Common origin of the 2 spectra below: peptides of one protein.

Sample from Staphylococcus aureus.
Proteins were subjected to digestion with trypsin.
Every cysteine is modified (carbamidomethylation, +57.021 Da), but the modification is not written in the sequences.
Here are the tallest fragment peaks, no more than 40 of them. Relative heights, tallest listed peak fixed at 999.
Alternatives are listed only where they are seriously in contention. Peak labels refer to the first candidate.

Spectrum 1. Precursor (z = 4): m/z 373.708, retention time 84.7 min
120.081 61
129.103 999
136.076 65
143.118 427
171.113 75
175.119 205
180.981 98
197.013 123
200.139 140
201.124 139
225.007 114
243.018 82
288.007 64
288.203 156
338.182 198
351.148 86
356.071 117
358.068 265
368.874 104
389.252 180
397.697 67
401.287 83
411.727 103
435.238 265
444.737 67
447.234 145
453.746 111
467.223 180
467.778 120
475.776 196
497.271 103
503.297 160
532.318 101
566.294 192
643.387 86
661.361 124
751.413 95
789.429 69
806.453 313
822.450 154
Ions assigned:
- imm Y, 136.076
- a2, 143.118
- b2, 171.113
- y1, 175.119
- y2, 338.182
- y7(2+), 411.727
- y3, 467.223
- y8(2+), 475.776
- y9(2+), 532.318
- y4, 566.294
- y11(2+), 661.361
- y6, 751.413
- y7, 822.450
Possible identities:
#1 AVEEIKAGKVEYR (very high)

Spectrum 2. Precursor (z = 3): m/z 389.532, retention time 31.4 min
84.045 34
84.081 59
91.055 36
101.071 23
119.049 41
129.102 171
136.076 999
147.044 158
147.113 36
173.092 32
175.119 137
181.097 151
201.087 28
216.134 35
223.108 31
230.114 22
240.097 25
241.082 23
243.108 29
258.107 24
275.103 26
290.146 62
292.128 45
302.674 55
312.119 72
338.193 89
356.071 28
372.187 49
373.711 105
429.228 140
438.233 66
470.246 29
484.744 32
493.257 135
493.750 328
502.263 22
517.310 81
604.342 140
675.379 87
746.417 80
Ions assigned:
- imm E-18, 84.045
- imm K-17, 84.081
- imm Q, 101.071
- imm Y, 136.076
- internal EA-28, 173.092
- y1, 175.119
- internal EA, 201.087
- internal SK, 216.134
- internal AAS, 230.114
- internal QE-18, 240.097
- internal QE, 258.107
- b2-17, 275.103
- y2, 290.146
- b2, 292.128
- y5(2+), 302.674
- y6(2+), 338.193
- y3-17, 372.187
- y7(2+), 373.711
- y8-18(2+), 429.228
- y8(2+), 438.233
- y9-18(2+), 493.257
- y9-17(2+), 493.750
- y9(2+), 502.263
- y4, 517.310
- y5, 604.342
- y6, 675.379
- y7, 746.417
Possible identities:
#1 YQEAASKVDR (very high)

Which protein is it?
Large ribosomal subunit protein uL1 (rplA, P66091).

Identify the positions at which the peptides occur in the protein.
YQEAASKVDR (8-17), AVEEIKAGKVEYR (152-164).

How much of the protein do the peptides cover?
That is 23 of 230 residues, so 10%.